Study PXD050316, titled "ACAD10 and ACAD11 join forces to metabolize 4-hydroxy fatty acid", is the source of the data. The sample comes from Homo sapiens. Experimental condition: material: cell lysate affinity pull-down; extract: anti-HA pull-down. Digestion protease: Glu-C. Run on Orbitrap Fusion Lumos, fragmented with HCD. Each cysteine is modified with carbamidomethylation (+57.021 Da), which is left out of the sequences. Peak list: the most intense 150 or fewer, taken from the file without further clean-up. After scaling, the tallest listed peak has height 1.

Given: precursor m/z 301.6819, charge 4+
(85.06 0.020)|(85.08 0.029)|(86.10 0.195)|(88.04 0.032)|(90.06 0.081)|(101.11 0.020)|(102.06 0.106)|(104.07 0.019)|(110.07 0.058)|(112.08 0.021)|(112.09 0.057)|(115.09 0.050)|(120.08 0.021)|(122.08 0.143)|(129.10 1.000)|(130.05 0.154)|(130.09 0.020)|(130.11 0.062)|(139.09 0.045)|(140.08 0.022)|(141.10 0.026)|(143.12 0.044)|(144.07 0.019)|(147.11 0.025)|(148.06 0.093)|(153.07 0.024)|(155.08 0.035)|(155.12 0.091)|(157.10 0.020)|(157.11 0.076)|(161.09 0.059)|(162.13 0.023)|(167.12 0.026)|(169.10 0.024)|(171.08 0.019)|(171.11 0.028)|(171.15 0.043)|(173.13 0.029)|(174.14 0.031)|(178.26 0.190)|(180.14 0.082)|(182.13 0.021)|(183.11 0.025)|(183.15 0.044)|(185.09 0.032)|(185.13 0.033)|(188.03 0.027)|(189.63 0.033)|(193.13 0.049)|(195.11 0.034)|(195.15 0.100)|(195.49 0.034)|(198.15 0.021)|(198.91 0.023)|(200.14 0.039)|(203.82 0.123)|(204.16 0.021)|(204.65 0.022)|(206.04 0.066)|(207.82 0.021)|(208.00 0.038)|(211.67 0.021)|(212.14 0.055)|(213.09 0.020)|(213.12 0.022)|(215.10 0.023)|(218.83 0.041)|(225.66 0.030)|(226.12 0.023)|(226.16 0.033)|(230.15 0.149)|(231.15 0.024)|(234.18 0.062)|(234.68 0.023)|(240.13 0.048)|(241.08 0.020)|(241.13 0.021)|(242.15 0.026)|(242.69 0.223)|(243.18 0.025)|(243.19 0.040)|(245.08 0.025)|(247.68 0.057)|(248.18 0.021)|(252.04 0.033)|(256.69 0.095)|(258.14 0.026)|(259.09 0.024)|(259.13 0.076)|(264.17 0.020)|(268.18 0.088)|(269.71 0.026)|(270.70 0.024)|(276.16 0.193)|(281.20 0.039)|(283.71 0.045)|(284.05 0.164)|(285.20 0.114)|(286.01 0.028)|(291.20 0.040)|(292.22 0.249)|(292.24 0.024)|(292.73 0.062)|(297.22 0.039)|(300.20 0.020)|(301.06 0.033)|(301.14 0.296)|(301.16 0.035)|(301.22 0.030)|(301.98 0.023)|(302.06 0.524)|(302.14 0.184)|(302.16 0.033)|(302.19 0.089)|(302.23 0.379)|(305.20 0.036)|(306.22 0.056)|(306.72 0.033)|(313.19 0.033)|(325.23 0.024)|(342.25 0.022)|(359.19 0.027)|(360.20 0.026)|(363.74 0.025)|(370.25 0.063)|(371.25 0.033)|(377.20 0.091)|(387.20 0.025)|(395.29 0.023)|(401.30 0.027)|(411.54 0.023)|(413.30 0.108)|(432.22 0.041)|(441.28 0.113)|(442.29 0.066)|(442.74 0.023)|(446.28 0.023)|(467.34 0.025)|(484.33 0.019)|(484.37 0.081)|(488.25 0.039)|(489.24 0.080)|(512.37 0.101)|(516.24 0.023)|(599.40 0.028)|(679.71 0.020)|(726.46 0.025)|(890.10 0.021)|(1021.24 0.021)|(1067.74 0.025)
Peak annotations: D immonium at 88.04 | K immonium at 101.11 | E immonium at 102.06 | R-NH3 immonium at 112.09 | y1-H2O at 130.05 | y1 at 148.06 | b3-H2O++ at 198.15 | b4-H2O++ at 247.68 | b4-H2O++ iso1 at 248.18 | b4++ at 256.69 | y2-H2O at 258.14 | y2-NH3 at 259.13 | b2-NH3 at 268.18 | y2 at 276.16 | b2 at 285.20 | b5-H2O++ at 297.22 | b5++ at 306.22 | b5++ iso1 at 306.72 | y3-H2O at 359.19 | b6++ at 363.74 | y3 at 377.20 | b3-H2O at 395.29 | b3 at 413.30 | a4 at 484.37 | b4 at 512.37 | b6 at 726.46
Sequence: RKKVVDTTKE (confidence 99%)
Mods: none
Elemental formula: C51H94N16O17
Calculated mass: 1202.6983 Da
Cleavages seen: 8 of 9
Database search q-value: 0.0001
From protein: Treacle protein (TCOF1, Q13428)
Protein positions: 1327-1336
Organism: Homo sapiens
Neutral mass: 1202.698 Da
Order not shown by the fragments: R1-K2